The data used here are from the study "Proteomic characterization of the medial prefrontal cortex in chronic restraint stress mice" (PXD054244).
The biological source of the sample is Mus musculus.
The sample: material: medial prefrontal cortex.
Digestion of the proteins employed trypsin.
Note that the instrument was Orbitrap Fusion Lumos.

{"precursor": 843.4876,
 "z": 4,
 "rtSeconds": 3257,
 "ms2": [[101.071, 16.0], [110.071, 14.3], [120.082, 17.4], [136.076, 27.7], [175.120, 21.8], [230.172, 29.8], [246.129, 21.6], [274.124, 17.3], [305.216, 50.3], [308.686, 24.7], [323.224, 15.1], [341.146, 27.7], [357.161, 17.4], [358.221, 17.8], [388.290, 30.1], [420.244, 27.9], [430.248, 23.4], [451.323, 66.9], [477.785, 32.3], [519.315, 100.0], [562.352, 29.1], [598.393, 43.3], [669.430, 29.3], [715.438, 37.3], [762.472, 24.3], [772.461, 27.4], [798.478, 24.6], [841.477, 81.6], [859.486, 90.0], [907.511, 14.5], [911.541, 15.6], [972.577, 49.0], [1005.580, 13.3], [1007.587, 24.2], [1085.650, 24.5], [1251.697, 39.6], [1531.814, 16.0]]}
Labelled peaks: y1 (451.323), y2 (598.393), y3 (669.430), y4 (798.478), y8 (1251.697), b1 (420.244), b2 (519.315), b4 (715.438), b5 (772.461), b6 (859.486), b7 (972.577), b8 (1085.650), b6-H2O (841.477), internal IC(cam)-CO (246.129), internal IC(cam) (274.124), internal PQD (341.146), internal TVEK(tmtpro) (762.472), imm. Q (101.071), imm. F (120.082), intact tag (305.216)
Sequence: (tmtpro)-DVPVGSIIC(cam)ITVEK(tmtpro)PQDIEAFK(tmtpro)
Match confidence: very high, 99%
Modifications: a TMTpro tag on the N-terminus, carbamidomethylation on C9, a TMTpro tag on K14 and a TMTpro tag on K22 | Formula: C134[13C]21H255N29[15N]6O44S | Cleavages seen: 12 of 21 | Source protein: Dihydrolipoyllysine-residue acetyltransferase component of pyruvate dehydrogenase complex, mitochondrial (Dlat, Q8BMF4) | Position in protein: 155-176 | Precursor neutral mass: 3369.921 Da | Order taken from the database: P3-V4, C9-K14, P15-I18